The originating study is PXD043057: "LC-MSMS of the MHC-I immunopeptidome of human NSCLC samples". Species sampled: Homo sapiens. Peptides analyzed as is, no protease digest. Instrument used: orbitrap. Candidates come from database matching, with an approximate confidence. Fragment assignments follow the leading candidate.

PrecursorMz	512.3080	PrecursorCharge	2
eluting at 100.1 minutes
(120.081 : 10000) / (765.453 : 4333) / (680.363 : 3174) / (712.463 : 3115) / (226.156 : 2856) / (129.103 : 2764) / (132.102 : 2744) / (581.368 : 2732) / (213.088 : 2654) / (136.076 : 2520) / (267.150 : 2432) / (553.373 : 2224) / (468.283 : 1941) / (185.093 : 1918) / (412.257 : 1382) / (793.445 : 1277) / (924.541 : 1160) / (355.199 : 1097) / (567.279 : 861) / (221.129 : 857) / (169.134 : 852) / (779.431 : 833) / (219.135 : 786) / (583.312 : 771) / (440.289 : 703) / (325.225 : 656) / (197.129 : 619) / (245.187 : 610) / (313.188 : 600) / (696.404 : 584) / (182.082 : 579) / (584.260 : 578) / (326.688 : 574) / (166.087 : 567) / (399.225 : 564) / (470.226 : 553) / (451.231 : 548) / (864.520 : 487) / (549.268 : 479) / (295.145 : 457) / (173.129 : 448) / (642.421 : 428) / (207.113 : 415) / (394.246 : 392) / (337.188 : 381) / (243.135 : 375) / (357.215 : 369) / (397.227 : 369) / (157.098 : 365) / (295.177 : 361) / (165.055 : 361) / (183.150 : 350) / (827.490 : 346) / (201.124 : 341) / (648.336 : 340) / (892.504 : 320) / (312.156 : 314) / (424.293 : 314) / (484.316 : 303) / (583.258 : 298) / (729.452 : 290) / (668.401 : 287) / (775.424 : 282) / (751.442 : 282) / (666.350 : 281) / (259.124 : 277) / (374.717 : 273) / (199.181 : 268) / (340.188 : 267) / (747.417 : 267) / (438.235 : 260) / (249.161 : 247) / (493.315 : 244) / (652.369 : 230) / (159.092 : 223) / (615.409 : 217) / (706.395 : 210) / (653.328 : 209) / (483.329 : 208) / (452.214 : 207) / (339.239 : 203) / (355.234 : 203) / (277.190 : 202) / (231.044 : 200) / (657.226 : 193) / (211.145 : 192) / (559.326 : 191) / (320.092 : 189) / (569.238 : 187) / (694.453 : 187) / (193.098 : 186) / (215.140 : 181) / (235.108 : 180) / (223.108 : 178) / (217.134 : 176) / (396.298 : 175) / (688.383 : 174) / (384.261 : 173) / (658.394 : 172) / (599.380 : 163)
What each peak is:
mz,ion
132.102,y1 +L
245.187,y2 +L
615.409,y5 +KEL
712.463,y6 +P
827.490,y7 +D
924.541,y8 +P
197.129,b2 +VP
312.156,b3 +D
666.350,b6 +PKE
779.431,b7 +L
694.453,y6-H2O
648.336,b6-H2O
169.134,a2
751.442,a7
Top hit: VPDPKELLL
Posterior probability: 90%
Chemical formula: C48H82N10O14 | Calculated mass: 1022.6012 Da | Precursor error: +0.2 ppm | Organism: Homo sapiens | Order not fixed by the main ion series: K5-E6